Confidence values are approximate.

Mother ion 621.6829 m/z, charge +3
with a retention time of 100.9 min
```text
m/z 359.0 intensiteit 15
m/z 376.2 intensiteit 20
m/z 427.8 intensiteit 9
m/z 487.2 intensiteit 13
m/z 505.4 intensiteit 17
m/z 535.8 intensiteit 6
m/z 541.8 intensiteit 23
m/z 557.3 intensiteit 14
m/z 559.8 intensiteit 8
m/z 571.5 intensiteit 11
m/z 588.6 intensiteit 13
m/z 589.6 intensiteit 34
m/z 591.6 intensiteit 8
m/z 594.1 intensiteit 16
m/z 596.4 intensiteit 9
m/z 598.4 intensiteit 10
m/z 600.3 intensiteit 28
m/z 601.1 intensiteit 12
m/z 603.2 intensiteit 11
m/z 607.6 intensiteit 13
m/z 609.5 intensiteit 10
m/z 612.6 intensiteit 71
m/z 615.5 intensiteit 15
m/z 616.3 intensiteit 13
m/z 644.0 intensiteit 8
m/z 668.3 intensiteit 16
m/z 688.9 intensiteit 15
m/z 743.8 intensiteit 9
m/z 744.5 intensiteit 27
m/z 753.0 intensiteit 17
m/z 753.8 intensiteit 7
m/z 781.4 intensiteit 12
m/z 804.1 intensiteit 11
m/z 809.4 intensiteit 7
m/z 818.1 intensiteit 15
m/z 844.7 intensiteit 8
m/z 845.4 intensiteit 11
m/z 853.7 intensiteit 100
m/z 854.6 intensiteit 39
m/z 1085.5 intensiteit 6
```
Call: [TMT6plex]-EQPNRVEIYEK[TMT6plex]
How sure: 0.99
Other possibilities: none found
Mods: a TMT 6/10/11-plex tag on the N-terminus and a TMT 6/10/11-plex tag on K11 | Mass error: -1.9 ppm | Explained intensity: 32% | Bonds covered: 6 of 10 | Neutral mass: 1862.027 Da | Residues the ladder does not order: P3-R5, V6-E7, Y9-E10
Peaks accounted for: 376.2 = y1, 668.3 = y3, 781.4 = y4, 688.9 = y9++, 753.0 = y10++, 359.0 = b1, 487.2 = b2, 427.8 = b5++, 541.8 = b7++, 598.4 = b8++, 744.5 = b10++, 589.6 = b8-H2O++, 505.4 = y2 or y6++

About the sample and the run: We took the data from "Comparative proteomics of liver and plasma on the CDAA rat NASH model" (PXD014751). The sample comes from Rattus norvegicus. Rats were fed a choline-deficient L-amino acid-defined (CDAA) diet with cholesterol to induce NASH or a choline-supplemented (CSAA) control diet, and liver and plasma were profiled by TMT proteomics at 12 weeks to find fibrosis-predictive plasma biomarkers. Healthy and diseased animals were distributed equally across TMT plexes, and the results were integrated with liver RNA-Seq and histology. Liver homogenised, or plasma depleted of six abundant proteins; SDS denaturation, TCEP/iodoacetamide, acetone precipitation, trypsin/LysC digest, TMT labelling, high-pH reversed-phase fractionation into 8 fractions; nanoLC C18 75 cm, Orbitrap Fusion Lumos SPS-MS3. Sample conditions: strain: Han Wistar (RjHan:WI); time: 12 weeks on diet; diet: CDAA and CSAA animals mixed in one TMT plex. Protease for the digest: trypsin. These are CID spectra acquired on Orbitrap Fusion Lumos. Expect fragment mass errors of up to 0.5 m/z.